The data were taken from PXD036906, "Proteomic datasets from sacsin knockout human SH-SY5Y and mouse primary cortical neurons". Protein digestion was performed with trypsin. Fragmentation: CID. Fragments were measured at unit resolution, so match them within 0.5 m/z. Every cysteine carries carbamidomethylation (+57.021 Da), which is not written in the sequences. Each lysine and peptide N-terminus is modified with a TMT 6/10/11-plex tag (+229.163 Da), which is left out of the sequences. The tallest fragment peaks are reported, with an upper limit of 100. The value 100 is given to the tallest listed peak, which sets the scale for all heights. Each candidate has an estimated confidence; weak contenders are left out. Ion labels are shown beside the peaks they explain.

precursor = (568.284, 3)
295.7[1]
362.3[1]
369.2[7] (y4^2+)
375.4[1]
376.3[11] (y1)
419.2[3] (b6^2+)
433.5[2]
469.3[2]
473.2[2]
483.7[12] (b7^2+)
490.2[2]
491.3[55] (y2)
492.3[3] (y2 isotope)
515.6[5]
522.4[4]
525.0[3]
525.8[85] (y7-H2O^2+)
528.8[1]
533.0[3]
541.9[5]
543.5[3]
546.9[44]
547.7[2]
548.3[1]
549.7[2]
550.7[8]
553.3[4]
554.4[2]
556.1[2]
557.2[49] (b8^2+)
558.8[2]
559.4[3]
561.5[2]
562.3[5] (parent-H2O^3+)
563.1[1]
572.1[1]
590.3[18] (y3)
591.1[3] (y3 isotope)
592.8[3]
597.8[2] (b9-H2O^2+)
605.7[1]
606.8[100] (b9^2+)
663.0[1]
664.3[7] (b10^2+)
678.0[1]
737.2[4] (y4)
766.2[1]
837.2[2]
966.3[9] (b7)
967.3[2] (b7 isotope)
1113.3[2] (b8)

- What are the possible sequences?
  {"MGCGMAEFVDK": 0.99}

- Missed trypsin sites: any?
  No site was missed.

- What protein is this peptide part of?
  Squalene synthase (Fdft1, P53798), residues 150 to 160; it is shared, with other genes numbering 1.

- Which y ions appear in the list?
  y1, y2, y3 and y4.